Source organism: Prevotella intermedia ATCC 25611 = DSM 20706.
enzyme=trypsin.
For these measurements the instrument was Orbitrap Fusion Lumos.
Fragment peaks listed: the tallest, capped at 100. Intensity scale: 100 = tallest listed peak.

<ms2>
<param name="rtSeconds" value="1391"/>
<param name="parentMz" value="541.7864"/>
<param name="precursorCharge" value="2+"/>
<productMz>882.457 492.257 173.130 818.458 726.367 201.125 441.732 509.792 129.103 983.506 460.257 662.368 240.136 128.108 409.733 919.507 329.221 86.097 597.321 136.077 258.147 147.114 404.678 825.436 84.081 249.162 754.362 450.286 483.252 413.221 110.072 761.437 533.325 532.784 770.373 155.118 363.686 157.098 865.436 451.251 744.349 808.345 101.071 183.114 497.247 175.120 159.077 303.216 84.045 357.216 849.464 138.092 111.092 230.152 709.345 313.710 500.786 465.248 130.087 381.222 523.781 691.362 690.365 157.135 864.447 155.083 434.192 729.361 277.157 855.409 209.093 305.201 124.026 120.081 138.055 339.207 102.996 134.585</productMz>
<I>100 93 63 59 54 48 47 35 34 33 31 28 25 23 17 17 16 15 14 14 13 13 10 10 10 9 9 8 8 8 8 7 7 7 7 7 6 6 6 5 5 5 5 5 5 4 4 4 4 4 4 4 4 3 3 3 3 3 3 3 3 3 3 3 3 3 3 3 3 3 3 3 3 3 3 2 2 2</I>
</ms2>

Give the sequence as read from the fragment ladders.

The precursor ion (m/z 541.7864, charge 2+) has a neutral mass of 1081.558 Da.

y series, read from the C-terminus, beginning at water plus a proton (19.018):
y1 147.114: +128.096 = K
y2 303.216: +156.102 = R
y3 450.286: +147.070 = F
y4 597.321: +147.035 = M(+15.99)
y5 726.367: +129.046 = E
y6 825.436: +99.069 = V
y7 882.457: +57.021 = G
y8 983.506: +101.049 = T
Whole peptide (MH+) minus the last y ion: 99.06 = V

b ladder, starting at 1.007 for a proton, read from the N-terminus:
b2 201.125: +200.118 = a gap that fits L/I + S, or T + V (order open)
b3 258.147: +57.022 = G
b4 357.216: +99.069 = V

Answer: the peptide is VTGVEM(ox)FRK, with calculated mass 1081.559 Da.

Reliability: confident
Peak identities: 84.05 = immonium E-H2O, 84.08 = immonium K-NH3, 120.08 = immonium F, 129.10 = y1-H2O, 130.09 = y1-NH3, 147.11 = y1, 157.10 = int. GV, 159.08 = int. TG, 173.13 = a2, 183.11 = b2-H2O, 201.13 = b2, 230.15 = a3, 240.14 = b3-H2O, 258.15 = b3, 303.22 = y2, 329.22 = a4, 339.21 = b4-H2O, 357.22 = b4, 363.69 = y5^2, 381.22 = y6-CH4SO^2, 409.73 = y7-CH4SO^2, 413.22 = y6^2, 441.73 = y7^2, 450.29 = y3, 460.26 = y8-CH4SO^2, 483.25 = y8-H2O^2, 492.26 = y8^2, 509.79 = precursor-CH4SO^2, 532.78 = precursor-H2O^2, 533.33 = y4-CH4SO, 597.32 = y4, 662.37 = y5-CH4SO, 709.35 = y5-NH3, 726.37 = y5, 761.44 = y6-CH4SO, 818.46 = y7-CH4SO, 825.44 = y6, 864.45 = y7-H2O, 865.44 = y7-NH3, 882.46 = y7, 919.51 = y8-CH4SO, 983.51 = y8